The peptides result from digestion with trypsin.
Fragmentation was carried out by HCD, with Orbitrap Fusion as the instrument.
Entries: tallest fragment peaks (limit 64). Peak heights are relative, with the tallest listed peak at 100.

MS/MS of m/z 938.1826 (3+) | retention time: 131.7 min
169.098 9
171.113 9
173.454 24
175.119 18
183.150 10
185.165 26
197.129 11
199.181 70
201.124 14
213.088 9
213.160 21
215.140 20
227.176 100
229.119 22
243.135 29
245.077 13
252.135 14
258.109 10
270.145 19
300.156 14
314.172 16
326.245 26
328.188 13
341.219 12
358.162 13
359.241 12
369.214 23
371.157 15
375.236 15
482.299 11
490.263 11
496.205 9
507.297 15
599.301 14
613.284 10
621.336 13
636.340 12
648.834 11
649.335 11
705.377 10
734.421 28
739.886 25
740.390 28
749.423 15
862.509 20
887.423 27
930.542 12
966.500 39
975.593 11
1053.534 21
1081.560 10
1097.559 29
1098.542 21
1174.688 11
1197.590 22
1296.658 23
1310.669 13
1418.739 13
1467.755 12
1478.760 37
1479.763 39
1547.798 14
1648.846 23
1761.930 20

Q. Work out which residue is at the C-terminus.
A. Lysine (K)

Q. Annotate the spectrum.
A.
507.297,y4
636.340,y5 +E
749.423,y6 +L
862.509,y7 +L
975.593,y8 +I
1174.688,y10 +AQ
1547.798,y13 +EDE
1648.846,y14 +T
1761.930,y15 +L
227.176,b2 +LL
326.245,b3 +V
199.181,a2
252.135,int(PTA-H2O)
270.145,int(PTA)
328.188,int(VLD)
358.162,int(LDE)
369.214,int(PTAV)
482.299,int(PTAVL)

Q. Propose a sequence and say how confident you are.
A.
#1 LLVLDEPTAVLTEDEAQILLETMKK (99%)